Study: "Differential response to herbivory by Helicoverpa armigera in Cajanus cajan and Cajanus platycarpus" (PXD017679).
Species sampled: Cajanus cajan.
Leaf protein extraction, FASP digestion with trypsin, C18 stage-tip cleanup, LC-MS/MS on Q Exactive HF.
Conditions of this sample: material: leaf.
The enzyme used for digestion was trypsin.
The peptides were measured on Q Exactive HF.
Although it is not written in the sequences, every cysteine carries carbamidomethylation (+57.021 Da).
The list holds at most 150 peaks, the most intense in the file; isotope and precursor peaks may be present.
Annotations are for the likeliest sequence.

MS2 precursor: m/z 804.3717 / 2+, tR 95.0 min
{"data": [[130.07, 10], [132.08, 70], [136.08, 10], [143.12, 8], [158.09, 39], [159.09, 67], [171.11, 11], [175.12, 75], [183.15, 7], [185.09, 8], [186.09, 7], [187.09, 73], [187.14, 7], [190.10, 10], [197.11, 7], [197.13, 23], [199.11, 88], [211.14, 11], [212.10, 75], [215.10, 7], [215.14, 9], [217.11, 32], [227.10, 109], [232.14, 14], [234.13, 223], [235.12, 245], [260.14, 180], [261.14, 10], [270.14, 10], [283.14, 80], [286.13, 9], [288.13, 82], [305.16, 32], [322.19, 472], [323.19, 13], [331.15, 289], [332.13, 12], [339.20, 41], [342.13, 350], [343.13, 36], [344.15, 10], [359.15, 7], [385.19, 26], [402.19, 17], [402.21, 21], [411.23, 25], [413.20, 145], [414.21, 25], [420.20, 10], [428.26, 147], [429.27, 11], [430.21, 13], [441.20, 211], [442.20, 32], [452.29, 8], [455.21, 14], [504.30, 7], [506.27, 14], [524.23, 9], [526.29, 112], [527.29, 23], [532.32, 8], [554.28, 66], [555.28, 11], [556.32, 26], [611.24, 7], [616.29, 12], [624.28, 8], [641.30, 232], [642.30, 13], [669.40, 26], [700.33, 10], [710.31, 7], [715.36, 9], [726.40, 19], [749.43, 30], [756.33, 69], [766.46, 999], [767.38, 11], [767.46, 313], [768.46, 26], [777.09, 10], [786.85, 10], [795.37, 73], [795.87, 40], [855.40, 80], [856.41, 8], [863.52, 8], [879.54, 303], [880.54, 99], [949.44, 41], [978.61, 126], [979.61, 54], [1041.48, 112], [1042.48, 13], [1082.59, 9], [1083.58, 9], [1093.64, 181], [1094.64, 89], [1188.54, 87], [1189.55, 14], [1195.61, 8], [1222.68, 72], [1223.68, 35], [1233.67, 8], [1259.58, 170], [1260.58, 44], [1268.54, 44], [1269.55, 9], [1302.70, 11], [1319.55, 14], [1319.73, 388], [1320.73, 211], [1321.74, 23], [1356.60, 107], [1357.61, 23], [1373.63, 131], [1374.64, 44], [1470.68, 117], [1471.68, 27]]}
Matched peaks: 175.12 is y1, 322.19 is y2, 641.30 is y5, 756.33 is y6, 855.40 is y7, 1041.48 is y8, 1188.54 is y9, 1259.58 is y10, 1373.63 is y11, 1470.68 is y12, 235.12 is b2, 420.20 is b4, 158.09 is y1-NH3, 305.16 is y2-NH3, 624.28 is y5-NH3, 1356.60 is y11-NH3, 217.11 is b2-H2O, 331.15 is b3-H2O, 332.13 is b3-NH3, 402.19 is b4-H2O, 949.44 is b8-H2O, 1268.54 is b11-H2O, 795.37 is parent-H2O^2, 283.14 is int. PNA, 430.21 is int. PNAF, 616.29 is int. PNAFW, 715.36 is int. PNAFWV, 159.09 is Imm-W, 323.19 is y2 M+1, 642.30 is y5 M+1, 795.87 is parent-H2O^2 M+1, 856.41 is y7 M+1, 1042.48 is y8 M+1, 1189.55 is y9 M+1, 1260.58 is y10 M+1, 1269.55 is b11-H2O M+1, 1357.61 is y11-NH3 M+1, 1374.64 is y11 M+1, 1471.68 is y12 M+1
Possible peptides:
1. HPNAFWVDFGDFR - 0.99
Calculated mass: 1606.7317 Da; Explained intensity: 34%; Bond coverage: 10 of 12; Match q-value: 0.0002; Source protein: Uncharacterized protein (KK1_008621, A0A151TQX7); Protein positions: 192-204; Species: Cajanus cajan; Measured neutral mass: 1606.729 Da; Order not shown by the fragments: F9-D11
Probably co-isolated: TWPEDVLPLQPVGR (2+), giving 232.14 is y2, 288.13 is b2, 385.19 is b3, 428.26 is y4, 556.32 is y5, 669.40 is y6, 766.46 is y7, 879.54 is y8, 978.61 is y9, 1093.64 is y10, 1222.68 is y11, 1319.73 is y12